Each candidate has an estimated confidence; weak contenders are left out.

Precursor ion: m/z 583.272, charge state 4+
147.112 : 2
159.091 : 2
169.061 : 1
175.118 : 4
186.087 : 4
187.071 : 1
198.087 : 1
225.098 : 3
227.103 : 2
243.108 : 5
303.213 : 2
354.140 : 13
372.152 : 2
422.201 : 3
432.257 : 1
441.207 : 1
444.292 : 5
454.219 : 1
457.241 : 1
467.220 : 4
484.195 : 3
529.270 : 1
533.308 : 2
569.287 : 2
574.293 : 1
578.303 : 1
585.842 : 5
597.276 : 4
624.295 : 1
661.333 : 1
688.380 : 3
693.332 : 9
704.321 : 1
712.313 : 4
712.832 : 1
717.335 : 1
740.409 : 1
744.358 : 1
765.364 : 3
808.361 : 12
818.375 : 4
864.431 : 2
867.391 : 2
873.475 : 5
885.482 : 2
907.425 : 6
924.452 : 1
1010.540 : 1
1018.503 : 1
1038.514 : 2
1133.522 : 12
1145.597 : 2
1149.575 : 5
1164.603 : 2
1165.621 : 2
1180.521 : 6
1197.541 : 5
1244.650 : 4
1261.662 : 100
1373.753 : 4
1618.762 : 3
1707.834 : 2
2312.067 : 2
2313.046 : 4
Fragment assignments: {"y6": 808.361, "y9": 1133.522, "y5": 693.332, "y7": 907.425, "b10-NH3": 1180.521, "b10": 1197.541, "b6": 712.313, "y1": 175.118, "b5": 597.276, "b4": 484.195, "b2": 225.098, "y13": 1618.762, "a5": 569.287, "y14(2+)": 867.391, "y2": 303.213, "imm W": 159.091, "y4": 533.308, "y10(2+)": 624.295, "y7(2+)": 454.219, "y11(2+)": 717.335, "y3": 432.257}
Ranking:
1. HSVC[+57.0215]IN[+0.9840]GKWNPEVDC[+57.0215]TEKR	99%
Modifications: carbamidomethylation on C4, deamidation on N6 and carbamidomethylation on C15
Molecular formula: C97H152N30O33S2
Monoisotopic mass: 2329.0580 Da
Share of listed intensity explained: 29%
Bonds covered: 14 of 18
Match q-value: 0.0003
Protein: Complement factor H-related protein 5 (CFHR5, Q9BXR6)
Residues: 367-385
Organism: Homo sapiens
Observed mass: 2329.059 Da
Residues whose order the peaks leave open: H1-S2, V3-C4, G7-K8, P11-E12

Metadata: This one is from Homo sapiens. Experimental condition: material: kidney glomeruli (laser-microdissected, FFPE biopsy); clinical group: membranous nephropathy. Protein cleavage by trypsin. MS/MS acquired on Q Exactive.